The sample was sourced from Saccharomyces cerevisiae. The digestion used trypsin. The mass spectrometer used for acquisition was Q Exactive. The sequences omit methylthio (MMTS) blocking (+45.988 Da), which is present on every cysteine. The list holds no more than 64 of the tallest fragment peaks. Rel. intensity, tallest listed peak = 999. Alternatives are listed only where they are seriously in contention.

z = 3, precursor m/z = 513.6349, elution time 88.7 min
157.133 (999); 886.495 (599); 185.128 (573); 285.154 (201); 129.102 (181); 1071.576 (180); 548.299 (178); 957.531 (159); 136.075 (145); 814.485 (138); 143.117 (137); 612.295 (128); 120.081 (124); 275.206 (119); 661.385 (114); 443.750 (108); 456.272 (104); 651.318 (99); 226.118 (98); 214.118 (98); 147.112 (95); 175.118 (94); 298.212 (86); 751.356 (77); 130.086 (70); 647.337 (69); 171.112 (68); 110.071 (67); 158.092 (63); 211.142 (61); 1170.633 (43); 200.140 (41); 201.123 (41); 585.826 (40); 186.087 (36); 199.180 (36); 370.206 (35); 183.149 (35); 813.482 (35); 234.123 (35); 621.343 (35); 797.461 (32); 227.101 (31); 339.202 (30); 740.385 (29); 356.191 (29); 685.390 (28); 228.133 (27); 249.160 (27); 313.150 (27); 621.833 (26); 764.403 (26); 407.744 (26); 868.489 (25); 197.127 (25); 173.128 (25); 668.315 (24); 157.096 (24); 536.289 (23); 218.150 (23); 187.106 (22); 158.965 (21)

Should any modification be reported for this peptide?
Modifications to report: none.

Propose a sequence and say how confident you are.
AILAVNAPQISADKK
Estimated probability: 99%

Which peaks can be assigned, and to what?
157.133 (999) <a2>; 886.495 (599) <y8>; 185.128 (573) <b2>; 285.154 (201) <int. AVN>; 129.102 (181) <y1-H2O>; 1071.576 (180) <y10>; 548.299 (178) <y5>; 957.531 (159) <y9>; 136.075 (145) <?>; 814.485 (138) <?>; 143.117 (137) <int. AV-CO>; 612.295 (128) <int. PQISAD>; 120.081 (124) <?>; 275.206 (119) <y2>; 661.385 (114) <y6>; 443.750 (108) <y8^2>; 456.272 (104) <?>; 651.318 (99) <?>; 226.118 (98) <int. PQ>; 214.118 (98) <int. VN>; 147.112 (95) <y1>; 175.118 (94) <?>; 298.212 (86) <b3>; 751.356 (77) <?>; 130.086 (70) <y1-NH3>; 647.337 (69) <?>; 171.112 (68) <int. AV>; 110.071 (67) <?>; 158.092 (63) <int. NA-CO>; 211.142 (61) <?>; 1170.633 (43) <y11>; 200.140 (41) <?>; 201.123 (41) <int. IS>; 585.826 (40) <y11^2>; 186.087 (36) <int. NA>; 199.180 (36) <?>; 370.206 (35) <?>; 183.149 (35) <?>; 813.482 (35) <?>; 234.123 (35) <?>; 621.343 (35) <y12^2>; 797.461 (32) <?>; 227.101 (31) <?>; 339.202 (30) <int. PQI>; 740.385 (29) <?>; 356.191 (29) <int. AVNA>; 685.390 (28) <?>; 228.133 (27) <?>; 249.160 (27) <?>; 313.150 (27) <?>; 621.833 (26) <?>; 764.403 (26) <?>; 407.744 (26) <?>; 868.489 (25) <y8-H2O>; 197.127 (25) <?>; 173.128 (25) <int. IS-CO>; 668.315 (24) <?>; 157.096 (24) <?>; 536.289 (23) <y10^2>; 218.150 (23) <?>; 187.106 (22) <y3-NH3^2>; 158.965 (21) <?>